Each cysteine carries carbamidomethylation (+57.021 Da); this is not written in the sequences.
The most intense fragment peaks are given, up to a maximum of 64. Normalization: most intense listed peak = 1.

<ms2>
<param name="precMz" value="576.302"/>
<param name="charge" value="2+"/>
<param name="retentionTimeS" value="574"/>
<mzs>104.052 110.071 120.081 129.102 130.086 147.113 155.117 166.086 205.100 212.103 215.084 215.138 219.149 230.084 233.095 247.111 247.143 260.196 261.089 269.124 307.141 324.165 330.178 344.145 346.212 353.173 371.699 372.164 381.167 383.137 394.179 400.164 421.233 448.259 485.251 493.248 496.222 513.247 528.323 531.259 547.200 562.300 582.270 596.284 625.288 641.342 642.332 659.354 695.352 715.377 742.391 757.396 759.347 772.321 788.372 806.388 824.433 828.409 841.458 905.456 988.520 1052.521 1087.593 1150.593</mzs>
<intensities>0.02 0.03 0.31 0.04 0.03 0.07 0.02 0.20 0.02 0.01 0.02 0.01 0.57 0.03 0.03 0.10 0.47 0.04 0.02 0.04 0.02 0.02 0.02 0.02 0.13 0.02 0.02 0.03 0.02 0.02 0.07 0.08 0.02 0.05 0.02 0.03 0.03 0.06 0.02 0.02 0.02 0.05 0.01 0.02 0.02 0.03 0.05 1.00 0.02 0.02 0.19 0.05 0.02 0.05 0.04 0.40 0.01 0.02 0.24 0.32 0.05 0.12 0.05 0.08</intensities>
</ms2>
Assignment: VFVM(+15.99)PNGMLK (high)
Calculated monoisotopic mass: 1150.5879 Da; Explained intensity: 81%; Bonds covered: 8 of 9; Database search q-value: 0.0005; Residues the ladder does not order: G7-M8
Assigned peaks: [(147.11, "y1"), (260.20, "y2"), (448.26, "y4"), (562.30, "y5"), (659.35, "y6"), (330.18, "y6(2+)"), (806.39, "y7"), (905.46, "y8"), (1052.52, "y9"), (247.14, "b2"), (346.21, "b3"), (493.25, "b4"), (129.10, "y1-H2O"), (130.09, "y1-NH3"), (642.33, "y6-NH3"), (742.39, "y7-CH4SO"), (841.46, "y8-CH4SO"), (988.52, "y9-CH4SO"), (828.41, "b8-CH4SO"), (219.15, "a2"), (212.10, "int(PN)"), (247.11, "int(VM(+15.99))"), (269.12, "int(PNG)"), (394.18, "int(FVM(+15.99))"), (400.16, "int(PNGM)"), (513.25, "int(PNGML)"), (104.05, "imm M"), (120.08, "imm F")]

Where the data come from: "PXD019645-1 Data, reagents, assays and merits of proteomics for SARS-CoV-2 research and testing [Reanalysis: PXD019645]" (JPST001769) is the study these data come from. The digest was prepared with trypsin. The mass spectrometer was Orbitrap Fusion Lumos.